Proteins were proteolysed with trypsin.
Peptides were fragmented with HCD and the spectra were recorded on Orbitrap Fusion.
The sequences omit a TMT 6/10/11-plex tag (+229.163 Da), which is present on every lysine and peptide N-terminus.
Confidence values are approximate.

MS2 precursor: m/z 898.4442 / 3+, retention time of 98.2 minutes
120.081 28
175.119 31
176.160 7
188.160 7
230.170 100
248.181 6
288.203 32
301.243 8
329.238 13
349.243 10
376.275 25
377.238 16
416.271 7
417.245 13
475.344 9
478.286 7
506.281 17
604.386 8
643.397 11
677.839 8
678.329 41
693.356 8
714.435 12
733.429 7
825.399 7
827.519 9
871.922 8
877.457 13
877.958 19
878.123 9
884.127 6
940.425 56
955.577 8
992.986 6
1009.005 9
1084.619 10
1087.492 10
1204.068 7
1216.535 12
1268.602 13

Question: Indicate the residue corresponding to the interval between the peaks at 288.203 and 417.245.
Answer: The step is 129.042; glutamate (E) has residue mass 129.043 and matches it.

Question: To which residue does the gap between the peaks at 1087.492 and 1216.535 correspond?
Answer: The two peaks differ by 129.043; this matches glutamate (E), residue mass 129.043.

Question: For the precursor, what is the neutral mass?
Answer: Subtract 1.00728 from the m/z and multiply the result by 3: 2692.311 Da.

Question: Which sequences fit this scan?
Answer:
1. FEGDFDFEQANNKFEELR [firm]

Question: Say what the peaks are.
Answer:
imm F: 120.081
y1: 175.119
tag ion: 230.170
y2: 288.203
a1: 349.243
b1: 377.238
y3: 417.245
a2: 478.286
b2: 506.281
b4: 678.329
y5: 693.356
b5: 825.399
y12++: 877.457
y12++ isotope: 877.958
b6: 940.425
b7: 1087.492
b8: 1216.535

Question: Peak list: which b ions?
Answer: b1, b2, b4, b5, b6, b7 and b8.